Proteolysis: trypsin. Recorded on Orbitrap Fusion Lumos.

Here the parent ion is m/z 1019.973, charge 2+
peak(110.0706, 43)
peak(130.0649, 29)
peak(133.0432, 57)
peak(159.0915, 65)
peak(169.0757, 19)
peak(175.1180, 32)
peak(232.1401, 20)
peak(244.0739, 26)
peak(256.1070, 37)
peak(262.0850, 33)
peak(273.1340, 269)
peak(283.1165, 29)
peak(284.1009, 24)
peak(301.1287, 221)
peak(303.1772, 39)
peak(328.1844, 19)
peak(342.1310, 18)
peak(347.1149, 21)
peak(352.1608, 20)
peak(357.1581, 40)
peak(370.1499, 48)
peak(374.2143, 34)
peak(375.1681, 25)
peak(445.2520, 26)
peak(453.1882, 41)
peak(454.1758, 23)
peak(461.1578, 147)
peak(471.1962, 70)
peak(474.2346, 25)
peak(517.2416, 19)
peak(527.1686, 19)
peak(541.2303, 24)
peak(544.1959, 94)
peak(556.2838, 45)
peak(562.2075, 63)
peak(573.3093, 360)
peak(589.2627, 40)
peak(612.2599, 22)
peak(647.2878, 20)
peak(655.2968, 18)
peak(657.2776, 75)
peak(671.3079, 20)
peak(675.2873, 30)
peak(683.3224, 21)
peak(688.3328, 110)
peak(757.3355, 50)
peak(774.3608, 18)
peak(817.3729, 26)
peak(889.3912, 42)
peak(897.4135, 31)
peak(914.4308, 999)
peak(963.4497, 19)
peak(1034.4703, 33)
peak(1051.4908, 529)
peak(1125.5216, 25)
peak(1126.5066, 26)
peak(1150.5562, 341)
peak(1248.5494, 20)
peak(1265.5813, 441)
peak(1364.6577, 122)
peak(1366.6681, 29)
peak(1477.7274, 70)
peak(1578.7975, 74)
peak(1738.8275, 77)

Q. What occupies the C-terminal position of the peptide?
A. Arginine (R).

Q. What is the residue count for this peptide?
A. It has 18 residues.

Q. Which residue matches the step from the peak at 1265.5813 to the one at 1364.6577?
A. With a residue mass of 99.0684, valine (V) matches the gap of 99.0764.

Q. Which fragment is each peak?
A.
110.0706 imm(H)
133.0432 imm(C(cam))
159.0915 imm(W)
175.1180 y1
232.1401 y2
244.0739 int. C(+57.02)T-H2O
262.0850 int. C(+57.02)T
273.1340 a2
283.1165 b2-H2O
284.1009 b2-NH3
301.1287 b2
303.1772 y3
328.1844 int. LVD
342.1310 int. PED
347.1149 int. WC(+57.02)
352.1608 int. DVH
357.1581 int. C(+57.02)TL-H2O
374.2143 y4
375.1681 int. C(+57.02)TL
445.2520 y5
461.1578 b3
474.2346 int. C(+57.02)TLV
517.2416 y10-H2O^2
544.1959 b4-H2O
556.2838 y6-NH3
562.2075 b4
573.3093 y6
612.2599 int. PEDQAA
657.2776 b5-H2O
671.3079 y7-NH3
675.2873 b5
688.3328 y7
757.3355 b6-NH3
774.3608 b6
817.3729 y8
889.3912 b7
897.4135 y9-NH3
914.4308 y9
1034.4703 y10-NH3
1051.4908 y10
1125.5216 b9
1150.5562 y11
1248.5494 y12-NH3
1265.5813 y12
1364.6577 y13
1477.7274 y14
1578.7975 y15
1738.8275 y16

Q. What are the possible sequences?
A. NWC(+57.02)TLVDVHPEDQAAAGR
Match confidence: secure, 99%

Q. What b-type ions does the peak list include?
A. b2, b3, b4, b5, b6, b7 and b9.

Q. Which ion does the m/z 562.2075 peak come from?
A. That peak, m/z 562.2075, is b4: the first 4 residues (NWCT), charge 1+.